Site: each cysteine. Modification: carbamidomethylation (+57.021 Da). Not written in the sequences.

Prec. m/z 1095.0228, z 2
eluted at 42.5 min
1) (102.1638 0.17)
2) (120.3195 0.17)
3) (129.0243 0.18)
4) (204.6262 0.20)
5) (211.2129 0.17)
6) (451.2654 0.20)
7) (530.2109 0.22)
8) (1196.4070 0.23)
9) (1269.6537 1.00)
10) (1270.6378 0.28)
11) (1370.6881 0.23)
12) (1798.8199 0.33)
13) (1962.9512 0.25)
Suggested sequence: LYNPDSETPVYISSGDYIR
Est. probability: 0.60
Next best: none of these (prob. 0.40)
Observed mass: 2188.031 Da
Assignments:
- 451.27: y3
- 1269.65: y11
- 1370.69: y12
- 1798.82: y16
- 530.21: int. PDSET

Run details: Protein digestion was performed with trypsin. Recorded with HCD fragmentation (instrument: Q Exactive HF).